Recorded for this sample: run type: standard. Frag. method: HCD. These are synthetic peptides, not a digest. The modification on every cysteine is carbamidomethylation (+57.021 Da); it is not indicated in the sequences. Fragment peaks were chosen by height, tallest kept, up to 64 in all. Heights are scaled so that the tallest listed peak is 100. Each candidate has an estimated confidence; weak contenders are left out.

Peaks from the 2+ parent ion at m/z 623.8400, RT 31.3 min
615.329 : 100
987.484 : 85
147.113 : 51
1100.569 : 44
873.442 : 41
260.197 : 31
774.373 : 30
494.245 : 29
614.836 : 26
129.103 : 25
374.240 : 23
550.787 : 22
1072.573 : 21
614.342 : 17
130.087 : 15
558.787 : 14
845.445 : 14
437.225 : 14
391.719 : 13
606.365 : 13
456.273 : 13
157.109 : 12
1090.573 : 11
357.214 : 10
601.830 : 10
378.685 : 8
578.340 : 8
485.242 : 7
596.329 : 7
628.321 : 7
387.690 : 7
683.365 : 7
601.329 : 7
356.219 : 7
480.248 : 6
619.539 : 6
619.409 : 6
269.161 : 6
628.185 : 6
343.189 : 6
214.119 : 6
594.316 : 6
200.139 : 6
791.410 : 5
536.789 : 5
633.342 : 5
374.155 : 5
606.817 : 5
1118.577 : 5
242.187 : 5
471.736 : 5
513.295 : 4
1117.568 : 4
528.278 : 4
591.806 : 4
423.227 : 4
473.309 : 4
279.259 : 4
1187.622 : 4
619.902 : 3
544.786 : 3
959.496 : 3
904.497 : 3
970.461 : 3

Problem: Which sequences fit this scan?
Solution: {"RWLGTCVNIK": "99%"}

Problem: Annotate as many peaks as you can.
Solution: 129.10 (y1-H2O), 130.09 (y1-NH3), 147.11 (y1), 214.12 (int. VN), 242.19 (y2-H2O), 260.20 (y2), 343.19 (b2), 357.21 (y3-NH3), 374.24 (y3), 378.69 (b6-H2O^2), 387.69 (b6^2), 437.23 (b7^2), 456.27 (b3), 473.31 (y4), 485.24 (b8-H2O^2), 494.25 (b8^2), 513.30 (b4), 536.79 (y9-H2O^2), 550.79 (b9^2), 596.33 (b5-H2O), 614.34 (b5), 614.84 (prec-H2O^2), 615.33 (prec-NH3^2), 633.34 (y5), 774.37 (b6), 791.41 (y7), 845.45 (a7), 873.44 (b7), 904.50 (y8), 959.50 (a8), 970.46 (b8-NH3), 987.48 (b8), 1072.57 (y9-H2O), 1090.57 (y9), 1100.57 (b9)